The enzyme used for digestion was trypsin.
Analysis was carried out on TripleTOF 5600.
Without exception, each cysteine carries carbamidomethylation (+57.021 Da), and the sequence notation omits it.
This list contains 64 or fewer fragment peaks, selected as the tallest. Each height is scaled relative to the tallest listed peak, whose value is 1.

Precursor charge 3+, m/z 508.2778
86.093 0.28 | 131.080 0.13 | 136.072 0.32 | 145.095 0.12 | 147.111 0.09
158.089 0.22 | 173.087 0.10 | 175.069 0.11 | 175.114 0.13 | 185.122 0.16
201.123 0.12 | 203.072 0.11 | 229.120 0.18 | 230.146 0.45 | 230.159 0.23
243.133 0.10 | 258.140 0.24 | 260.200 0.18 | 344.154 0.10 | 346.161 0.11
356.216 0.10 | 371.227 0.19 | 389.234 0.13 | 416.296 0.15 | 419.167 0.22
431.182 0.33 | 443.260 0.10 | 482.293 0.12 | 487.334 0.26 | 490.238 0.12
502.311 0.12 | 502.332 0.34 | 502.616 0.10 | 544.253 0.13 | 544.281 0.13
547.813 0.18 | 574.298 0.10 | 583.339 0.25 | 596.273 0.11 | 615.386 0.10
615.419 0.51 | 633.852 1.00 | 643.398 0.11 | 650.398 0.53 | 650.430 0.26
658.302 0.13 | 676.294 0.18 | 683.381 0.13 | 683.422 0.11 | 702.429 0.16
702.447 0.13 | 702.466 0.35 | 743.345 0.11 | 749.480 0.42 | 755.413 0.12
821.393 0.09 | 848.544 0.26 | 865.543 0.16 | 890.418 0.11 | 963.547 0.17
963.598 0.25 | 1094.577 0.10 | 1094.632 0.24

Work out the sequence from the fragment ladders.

The 3+ precursor ion, m/z 508.2778, has neutral mass 1521.812 Da.

The y series goes from the C-terminus, and its starting value is water plus a proton (19.018):
y1 147.111: +128.093 = K
y2 260.200: +113.089 = L/I
y3 389.234: +129.034 = E
y4 502.332: +113.098 = L/I
y5 615.419: +113.087 = L/I
y6 702.447: +87.028 = S
From the last y ion up to MH+: 820.37 = a gap (residues unknown)

The b-ion series, read from the N-terminus, with a start of 1.007 (one proton):
b2 203.072: +202.065 = possibly A + M, or D + S (order not shown)
b4 431.182: +228.110 = possibly D + L/I, or E + V, or M + P (order not shown)
b5 544.253: +113.071 = L/I
b6 658.302: +114.049 = N

From b 658.302, y 702.447 and the neutral mass: 163.08 = Y

So far the sequence reads (202.065 Da)(228.110 Da)LNYSLLELK, with masses in place of the unread parts. L = Leu or Ile.

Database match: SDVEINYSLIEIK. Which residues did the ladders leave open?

Gap 202.065 -> SD (202.059)
Gap 228.110 -> VE (228.111)
The whole peptide comes to 1521.793 Da, against 1521.812 measured.

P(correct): 99%
Annotation: 615.419 [y5+], 502.332 [y4+], 431.182 [b4+], 371.227 [y3-H2O+], 260.200 [y2+], 702.447 [y6+], 658.302 [b6+], 544.253 [b5+], 389.234 [y3+], 175.069 [a2+], 203.072 [b2+], 147.111 [y1+]